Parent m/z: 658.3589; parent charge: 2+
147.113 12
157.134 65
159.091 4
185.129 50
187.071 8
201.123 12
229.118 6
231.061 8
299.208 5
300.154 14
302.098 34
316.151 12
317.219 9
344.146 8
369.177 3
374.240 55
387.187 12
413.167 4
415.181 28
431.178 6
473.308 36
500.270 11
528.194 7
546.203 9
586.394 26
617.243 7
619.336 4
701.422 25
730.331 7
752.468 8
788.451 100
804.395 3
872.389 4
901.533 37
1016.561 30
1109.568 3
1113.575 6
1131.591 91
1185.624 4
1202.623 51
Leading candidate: IADDLSDIVGGIK (0.99)
Theoretical neutral mass: 1314.7031 Da
Explained intensity: 93%
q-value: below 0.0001
Protein match: Orotidine 5'-phosphate decarboxylase (pyrF, Q6MIZ8)
Order not fixed by the main ion series: G11-I12
Labelled peaks: 788.451 y8, 1131.591 y11, 157.134 a2, 374.240 y4, 1202.623 y12, 185.129 b2, 901.533 y9, 473.308 y5, 302.098 internal ADD, 1016.561 y10, 415.181 b4, 586.394 y6, 701.422 y7, 300.154 b3, 387.187 a4, 201.123 internal LS, 316.151 internal DLS, 147.113 y1, 500.270 y10-NH3++, 317.219 y3, 344.146 internal DDL, 187.071 internal AD, 231.061 internal DD, 730.331 b7, 229.118 internal DL, 431.178 internal DDLS, 1113.575 y11-H2O, 299.208 y3-H2O

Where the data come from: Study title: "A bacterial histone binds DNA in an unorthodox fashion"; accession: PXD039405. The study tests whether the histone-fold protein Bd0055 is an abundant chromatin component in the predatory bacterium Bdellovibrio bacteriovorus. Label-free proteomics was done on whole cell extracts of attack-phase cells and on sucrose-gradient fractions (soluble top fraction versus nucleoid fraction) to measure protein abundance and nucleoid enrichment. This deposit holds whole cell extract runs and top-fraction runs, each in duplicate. Experimental condition: organism: Bdellovibrio bacteriovorus; material: cells; extract: whole cell extract; method: Q Exactive, HCD, 120 min gradient. Protease used: trypsin. Precursors were fragmented using HCD.